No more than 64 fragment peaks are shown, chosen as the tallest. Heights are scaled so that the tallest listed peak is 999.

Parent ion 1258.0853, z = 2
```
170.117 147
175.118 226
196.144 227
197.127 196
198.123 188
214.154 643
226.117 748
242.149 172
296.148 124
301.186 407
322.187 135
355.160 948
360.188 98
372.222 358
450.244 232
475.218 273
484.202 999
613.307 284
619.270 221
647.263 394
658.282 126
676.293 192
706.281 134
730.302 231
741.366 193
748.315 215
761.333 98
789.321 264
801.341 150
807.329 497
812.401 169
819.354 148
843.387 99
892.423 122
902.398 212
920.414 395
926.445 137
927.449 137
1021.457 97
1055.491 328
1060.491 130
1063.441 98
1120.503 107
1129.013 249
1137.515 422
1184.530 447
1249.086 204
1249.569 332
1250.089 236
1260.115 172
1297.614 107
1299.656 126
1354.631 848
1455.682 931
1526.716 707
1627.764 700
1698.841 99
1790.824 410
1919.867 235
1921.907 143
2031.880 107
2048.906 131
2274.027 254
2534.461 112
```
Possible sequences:
1. QIPQEEYTATGLEENAQYQFR (99%)
Modifications: none
Chemical formula: C110H163N29O39
Calculated monoisotopic mass: 2514.1663 Da
Precursor error: -4.1 ppm
Peptide ends: one end was not made by the enzyme
Stretches of unproven order: Q1-I2, P3-Q4
Ion assignments:
```
170.117 147 [?]
175.118 226 [y1]
196.144 227 [?]
197.127 196 [?]
198.123 188 [PQ-28 internal]
214.154 643 [a2]
226.117 748 [PQ internal]
242.149 172 [b2]
296.148 124 [?]
301.186 407 [?]
322.187 135 [y2]
355.160 948 [PQE internal]
360.188 98 [?]
372.222 358 [?]
450.244 232 [y3]
475.218 273 [?]
484.202 999 [PQEE internal]
613.307 284 [y4]
619.270 221 [?]
647.263 394 [PQEEY internal]
658.282 126 [?]
676.293 192 [?]
706.281 134 [?]
730.302 231 [?]
741.366 193 [y5]
748.315 215 [PQEEYT internal]
761.333 98 [?]
789.321 264 [?]
801.341 150 [?]
807.329 497 [?]
812.401 169 [y6]
819.354 148 [?]
843.387 99 [?]
892.423 122 [?]
902.398 212 [?]
920.414 395 [?]
926.445 137 [y7]
927.449 137 [y7 13C]
1021.457 97 [?]
1055.491 328 [y8]
1060.491 130 [b9]
1063.441 98 [?]
1120.503 107 [?]
1129.013 249 [?]
1137.515 422 [y19(2+)]
1184.530 447 [y9]
1249.086 204 [parent-18(2+)]
1249.569 332 [parent-17(2+)]
1250.089 236 [?]
1260.115 172 [?]
1297.614 107 [y10]
1299.656 126 [?]
1354.631 848 [y11]
1455.682 931 [y12]
1526.716 707 [y13]
1627.764 700 [y14]
1698.841 99 [?]
1790.824 410 [y15]
1919.867 235 [y16]
1921.907 143 [?]
2031.880 107 [y17-17]
2048.906 131 [y17]
2274.027 254 [y19]
2534.461 112 [?]
```

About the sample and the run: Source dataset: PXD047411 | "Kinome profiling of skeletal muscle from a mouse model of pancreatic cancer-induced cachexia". The sample is from Mus musculus. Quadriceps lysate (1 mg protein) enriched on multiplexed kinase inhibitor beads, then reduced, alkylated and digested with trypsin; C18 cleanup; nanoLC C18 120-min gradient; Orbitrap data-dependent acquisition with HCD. Experimental condition: strain: C57BL/6J; material: quadriceps muscle; extract: multiplexed kinase inhibitor bead enrichment. For digestion, trypsin was used. Fragment spectra were generated by HCD and measured on Q Exactive HF.